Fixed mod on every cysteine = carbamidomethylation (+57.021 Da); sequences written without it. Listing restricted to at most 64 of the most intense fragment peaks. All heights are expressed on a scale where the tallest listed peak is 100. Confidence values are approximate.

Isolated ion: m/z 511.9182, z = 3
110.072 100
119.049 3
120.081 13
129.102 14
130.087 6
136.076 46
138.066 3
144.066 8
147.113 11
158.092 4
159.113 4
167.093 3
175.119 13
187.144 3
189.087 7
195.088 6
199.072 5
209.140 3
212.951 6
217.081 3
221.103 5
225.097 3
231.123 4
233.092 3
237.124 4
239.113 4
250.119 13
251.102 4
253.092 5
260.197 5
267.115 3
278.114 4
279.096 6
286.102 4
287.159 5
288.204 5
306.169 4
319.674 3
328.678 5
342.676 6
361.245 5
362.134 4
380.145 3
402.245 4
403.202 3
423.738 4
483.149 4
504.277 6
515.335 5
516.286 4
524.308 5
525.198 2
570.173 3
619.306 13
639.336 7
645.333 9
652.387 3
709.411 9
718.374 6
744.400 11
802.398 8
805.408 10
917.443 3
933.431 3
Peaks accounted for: 147.113 y1, 260.197 y2, 361.245 y3, 524.308 y4, 639.336 y5, 802.398 y6, 933.431 y7, 129.102 y1-18, 130.087 y1-17, 221.103 internal-HT-18, 239.113 internal-HT, 251.102 internal-YD-28, 279.096 internal-YD, 362.134 internal-DYT-18, 380.145 internal-DYT, 110.072 imm H, 136.076 imm Y
What it could be:
#1 AKHTYMYDYTIK (confident)
Mods: none | Elemental formula: C71H104N16O20S | Calculated monoisotopic mass: 1532.7334 Da | Backbone bonds with an ion: 7 of 11 | Source protein: Vitellogenin domain-containing protein (DPMN_192633, A0A9D4BFA6) | Location: 47-58 | Residues whose order the peaks leave open: A1-Y5

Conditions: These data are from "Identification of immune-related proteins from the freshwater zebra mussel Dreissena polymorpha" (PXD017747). The sample was obtained from Dreissena polymorpha. Proteolysis was carried out with trypsin. The mass spectrometer was Q Exactive HF.